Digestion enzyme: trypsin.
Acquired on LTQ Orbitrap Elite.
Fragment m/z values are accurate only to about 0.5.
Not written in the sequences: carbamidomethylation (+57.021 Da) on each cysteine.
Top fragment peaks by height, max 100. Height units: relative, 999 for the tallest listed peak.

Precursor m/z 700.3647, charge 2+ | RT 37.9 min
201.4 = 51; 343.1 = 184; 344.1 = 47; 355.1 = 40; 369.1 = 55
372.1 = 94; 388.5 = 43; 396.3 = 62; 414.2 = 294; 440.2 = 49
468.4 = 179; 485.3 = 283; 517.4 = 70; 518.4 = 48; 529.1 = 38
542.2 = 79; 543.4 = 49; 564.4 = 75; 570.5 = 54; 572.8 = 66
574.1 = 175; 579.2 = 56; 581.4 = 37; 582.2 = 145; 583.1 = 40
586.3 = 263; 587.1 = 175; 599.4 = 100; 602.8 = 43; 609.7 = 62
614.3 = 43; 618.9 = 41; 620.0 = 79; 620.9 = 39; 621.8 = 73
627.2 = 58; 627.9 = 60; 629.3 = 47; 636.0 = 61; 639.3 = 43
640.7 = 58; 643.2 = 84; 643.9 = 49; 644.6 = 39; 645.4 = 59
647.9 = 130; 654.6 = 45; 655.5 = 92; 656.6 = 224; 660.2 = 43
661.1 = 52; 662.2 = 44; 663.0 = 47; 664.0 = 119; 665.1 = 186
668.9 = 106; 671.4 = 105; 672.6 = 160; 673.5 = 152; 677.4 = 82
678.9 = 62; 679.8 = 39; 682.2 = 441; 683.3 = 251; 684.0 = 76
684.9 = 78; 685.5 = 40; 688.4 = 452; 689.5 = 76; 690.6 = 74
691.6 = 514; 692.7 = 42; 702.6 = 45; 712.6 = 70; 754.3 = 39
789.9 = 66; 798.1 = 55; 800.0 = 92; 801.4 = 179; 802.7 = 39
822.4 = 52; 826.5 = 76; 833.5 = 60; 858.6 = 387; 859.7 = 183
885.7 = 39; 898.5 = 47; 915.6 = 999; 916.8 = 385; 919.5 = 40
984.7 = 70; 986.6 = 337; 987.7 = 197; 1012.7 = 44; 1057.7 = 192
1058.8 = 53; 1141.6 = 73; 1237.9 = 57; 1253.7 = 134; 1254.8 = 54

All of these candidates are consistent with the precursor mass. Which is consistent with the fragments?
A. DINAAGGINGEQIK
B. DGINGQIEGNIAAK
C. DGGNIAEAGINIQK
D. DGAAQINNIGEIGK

A, which is DINAAGGINGEQIK.

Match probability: 0.99
Peaks accounted for: 343.1 = b3 | 388.5 = y3 | 396.3 = b4-H2O | 414.2 = b4 | 468.4 = b5-NH3 | 485.3 = b5 | 517.4 = y4 | 542.2 = b6 | 574.1 = y5 | 581.4 = b7-H2O | 582.2 = b7-NH3 | 583.1 = b7-NH3 13C | 586.3 = y12 2+ | 599.4 = b7 | 643.2 = y13 2+ | 671.4 = y6-NH3 | 688.4 = y6 | 689.5 = y6 13C | 691.6 = precursor-H2O 2+ | 712.6 = b8 | 801.4 = y7 | 826.5 = b9 | 858.6 = y8 | 859.7 = y8 13C | 898.5 = y9-NH3 | 915.6 = y9 | 986.6 = y10 | 987.7 = y10 13C | 1012.7 = b11 | 1057.7 = y11 | 1058.8 = y11 13C | 1253.7 = b13 | 1254.8 = b13 13C